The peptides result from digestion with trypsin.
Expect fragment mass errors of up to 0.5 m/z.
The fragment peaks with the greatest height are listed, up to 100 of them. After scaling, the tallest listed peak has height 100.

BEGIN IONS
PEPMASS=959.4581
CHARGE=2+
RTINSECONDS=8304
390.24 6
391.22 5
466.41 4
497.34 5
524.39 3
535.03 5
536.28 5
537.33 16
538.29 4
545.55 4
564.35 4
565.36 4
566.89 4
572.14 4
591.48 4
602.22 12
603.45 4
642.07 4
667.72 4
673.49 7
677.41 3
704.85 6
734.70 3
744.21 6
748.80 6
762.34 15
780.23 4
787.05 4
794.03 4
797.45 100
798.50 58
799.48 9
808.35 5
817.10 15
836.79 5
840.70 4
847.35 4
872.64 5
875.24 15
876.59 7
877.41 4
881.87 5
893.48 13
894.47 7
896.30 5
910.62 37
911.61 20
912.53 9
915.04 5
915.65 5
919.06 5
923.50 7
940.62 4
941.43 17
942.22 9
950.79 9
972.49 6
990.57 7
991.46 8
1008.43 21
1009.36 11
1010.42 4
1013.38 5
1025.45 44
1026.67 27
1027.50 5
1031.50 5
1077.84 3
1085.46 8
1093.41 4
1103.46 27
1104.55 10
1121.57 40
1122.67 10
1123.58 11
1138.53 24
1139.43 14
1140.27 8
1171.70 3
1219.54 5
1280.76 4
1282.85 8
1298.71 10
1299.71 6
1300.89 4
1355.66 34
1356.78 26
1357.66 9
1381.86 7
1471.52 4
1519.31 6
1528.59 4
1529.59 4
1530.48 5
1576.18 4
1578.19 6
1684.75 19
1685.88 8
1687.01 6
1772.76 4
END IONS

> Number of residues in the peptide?
It contains 18 residues.

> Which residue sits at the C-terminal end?
Lysine, K.

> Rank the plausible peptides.
LGDGGYGC[Carbamidomethyl]IDLPYFGVSK (prob. 99%)

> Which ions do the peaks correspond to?
y7+ 797.45
y7+ 13C 798.50
y9+ 1025.45
b11+ 1121.57
y8+ 910.62
y12+ 1355.66
b11-H2O+ 1103.46
y12+ 13C 1356.78
y10+ 1138.53
b10+ 1008.43
y8+ 13C 911.61
b16+ 1684.75
y5+ 537.33
y15++ 817.10
b9-H2O+ 875.24
b8-H2O+ 762.34
y10+ 13C 1139.43
b9+ or y8-NH3+ 893.48
b7-H2O+ 602.22
b10+ 13C 1009.36
b11+ 13C 1122.67
b11-H2O+ 13C 1104.55
y11+ 1298.71
parent-H2O++ 950.79
b16+ 13C 1685.88
y4+ 390.24
y11+ 13C 1299.71
y5+ 13C 538.29
b8+ 780.23
b14+ 13C 1529.59
b14+ 1528.59
y11-H2O+ 1280.76

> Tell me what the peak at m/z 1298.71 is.
mz=1298.71; ion=y11+; description=the last 11 residues (CIDLPYFGVSK), charge 1+

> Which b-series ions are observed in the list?
b8, b10, b11, b14 and b16.

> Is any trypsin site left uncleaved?
Zero missed sites.

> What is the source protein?
VWFD domain-containing protein (A0A516EZ43), residues 200 to 217.